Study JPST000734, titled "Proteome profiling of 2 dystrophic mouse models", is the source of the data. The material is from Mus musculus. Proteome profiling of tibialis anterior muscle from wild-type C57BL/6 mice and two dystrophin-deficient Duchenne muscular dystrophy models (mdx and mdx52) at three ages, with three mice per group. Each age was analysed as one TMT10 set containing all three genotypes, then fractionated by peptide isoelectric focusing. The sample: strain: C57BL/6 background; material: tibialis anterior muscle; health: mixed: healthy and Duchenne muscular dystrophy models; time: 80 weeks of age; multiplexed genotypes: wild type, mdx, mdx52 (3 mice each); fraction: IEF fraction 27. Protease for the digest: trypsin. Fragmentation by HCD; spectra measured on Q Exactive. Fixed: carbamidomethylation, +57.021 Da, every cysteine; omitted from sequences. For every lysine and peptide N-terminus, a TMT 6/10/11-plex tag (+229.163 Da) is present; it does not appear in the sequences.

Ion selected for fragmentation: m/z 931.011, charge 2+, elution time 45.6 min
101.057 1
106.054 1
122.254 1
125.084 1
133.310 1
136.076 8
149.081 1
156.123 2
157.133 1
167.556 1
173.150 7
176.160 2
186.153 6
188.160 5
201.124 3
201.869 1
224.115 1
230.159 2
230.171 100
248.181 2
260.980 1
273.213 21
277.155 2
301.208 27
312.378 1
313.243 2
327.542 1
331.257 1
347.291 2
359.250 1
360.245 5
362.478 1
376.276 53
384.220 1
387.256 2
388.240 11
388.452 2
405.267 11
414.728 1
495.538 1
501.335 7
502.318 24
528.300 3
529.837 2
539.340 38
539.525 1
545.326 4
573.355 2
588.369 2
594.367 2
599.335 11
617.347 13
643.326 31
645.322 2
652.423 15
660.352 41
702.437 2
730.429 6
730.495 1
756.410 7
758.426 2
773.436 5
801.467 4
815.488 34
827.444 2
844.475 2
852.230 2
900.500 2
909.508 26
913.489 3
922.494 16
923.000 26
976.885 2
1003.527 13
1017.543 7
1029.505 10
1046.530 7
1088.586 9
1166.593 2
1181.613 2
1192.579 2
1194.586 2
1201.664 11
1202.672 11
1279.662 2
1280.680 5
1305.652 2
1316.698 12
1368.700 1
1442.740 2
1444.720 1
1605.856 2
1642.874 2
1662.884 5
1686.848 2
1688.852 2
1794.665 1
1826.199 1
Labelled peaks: 376.276 y1 +K, 539.340 y2 +Y, 652.423 y3 +L, 815.488 y4 +Y, 1017.543 y6 +SD, 1088.586 y7 +A, 1201.664 y8 +I, 1316.698 y9 +D, 301.208 b1 +A, 388.240 b2 +S, 545.326 b3 +R(+0.98), 660.352 b4 +D, 773.436 b5 +I, 844.475 b6 +A, 1046.530 b8 +SD, 359.250 y1-NH3, 528.300 b3-NH3, 643.326 b4-NH3, 756.410 b5-NH3, 827.444 b6-NH3, 913.489 b7-H2O, 1029.505 b8-NH3, 1192.579 b9-NH3, 1305.652 b10-NH3, 273.213 a1, 360.245 a2, 922.494 precursor-NH3 2+, 277.155 internal YL, 136.076 Y immonium, 230.171 whole tag, 923.000 precursor-NH3 2+ isotope, 1202.672 y8 isotope
Top candidate: ASR(+0.98)DIASDYLYK
ID confidence: 0.85
Next best: none close
Formula: C78[13C]8H135N17[15N]2O26 | Intensity explained: 70% | Bond coverage: 10 of 11 | Protein match: Nebulin (Neb, A0A571BF58) | Neutral mass: 1860.007 Da